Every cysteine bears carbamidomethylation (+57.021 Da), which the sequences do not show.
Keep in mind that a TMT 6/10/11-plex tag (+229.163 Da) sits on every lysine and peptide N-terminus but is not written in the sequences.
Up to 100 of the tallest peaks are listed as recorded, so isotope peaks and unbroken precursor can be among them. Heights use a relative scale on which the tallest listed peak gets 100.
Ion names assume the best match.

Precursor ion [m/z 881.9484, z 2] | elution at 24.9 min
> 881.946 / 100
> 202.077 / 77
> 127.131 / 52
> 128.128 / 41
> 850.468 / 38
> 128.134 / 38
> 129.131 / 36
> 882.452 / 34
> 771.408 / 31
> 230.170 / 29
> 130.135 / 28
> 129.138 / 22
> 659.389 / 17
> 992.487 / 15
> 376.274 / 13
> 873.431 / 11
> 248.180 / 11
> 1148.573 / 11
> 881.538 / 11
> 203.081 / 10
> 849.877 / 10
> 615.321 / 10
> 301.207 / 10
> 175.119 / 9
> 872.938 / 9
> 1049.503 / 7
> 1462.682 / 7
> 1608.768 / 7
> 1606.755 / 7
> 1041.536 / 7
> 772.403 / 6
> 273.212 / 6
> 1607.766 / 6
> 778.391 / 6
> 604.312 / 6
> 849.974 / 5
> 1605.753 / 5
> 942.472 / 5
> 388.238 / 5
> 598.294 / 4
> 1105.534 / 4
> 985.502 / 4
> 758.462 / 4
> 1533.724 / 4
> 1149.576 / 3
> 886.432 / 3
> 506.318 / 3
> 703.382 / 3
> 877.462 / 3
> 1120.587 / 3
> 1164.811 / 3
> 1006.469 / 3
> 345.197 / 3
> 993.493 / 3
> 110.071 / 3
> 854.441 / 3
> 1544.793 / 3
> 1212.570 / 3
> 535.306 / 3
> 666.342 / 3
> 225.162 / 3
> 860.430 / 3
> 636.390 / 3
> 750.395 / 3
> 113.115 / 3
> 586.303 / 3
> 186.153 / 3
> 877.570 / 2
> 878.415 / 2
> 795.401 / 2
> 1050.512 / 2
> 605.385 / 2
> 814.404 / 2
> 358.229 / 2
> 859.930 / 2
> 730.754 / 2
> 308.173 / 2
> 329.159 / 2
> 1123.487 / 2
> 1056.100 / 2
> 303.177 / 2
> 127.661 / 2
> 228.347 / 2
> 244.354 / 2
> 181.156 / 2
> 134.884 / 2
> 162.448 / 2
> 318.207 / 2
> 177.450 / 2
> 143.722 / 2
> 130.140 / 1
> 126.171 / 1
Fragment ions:
  175.119 y1
  615.321 y6
  771.408 y8
  886.432 y9
  985.502 y10
  1462.682 y14
  301.207 b1
  388.238 b2
  535.306 b3
  778.391 b5
  877.462 b6
  992.487 b7
  1049.503 b8
  1148.573 b9
  329.159 y3-NH3
  598.294 y6-NH3
  860.430 b6-NH3
  273.212 a1
  750.395 a5
  1120.587 a9
  872.938 prec-H2O²⁺
  873.431 prec-NH3²⁺
  881.946 prec²⁺
  230.170 cleaved tag
  127.131 tag reporter
  128.128 tag reporter
  128.134 tag reporter
  129.131 tag reporter
  129.138 tag reporter
  130.135 tag reporter
  130.140 tag reporter
  882.452 prec²⁺ isotope
  993.493 b7 isotope
  1050.512 b8 isotope
  1149.576 b9 isotope
Sequence: ASFNEVDGVPATGNR, probability 99%
PTMs: only the fixed ones
Theoretical neutral mass: 1761.8849 Da
Explained intensity: 62%
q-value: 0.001
Measured neutral mass: 1761.882 Da
Cleavage: one end was not made by the enzyme

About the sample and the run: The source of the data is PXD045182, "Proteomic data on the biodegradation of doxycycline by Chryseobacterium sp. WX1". The sample derives from Chryseobacterium sp. P567. The sample: strain: WX1; material: cells; time: 24 h; medium: doxycycline degradation medium. The protein sample was treated with trypsin for digestion. Spectra from Orbitrap Exploris 480, fragmentation method HCD.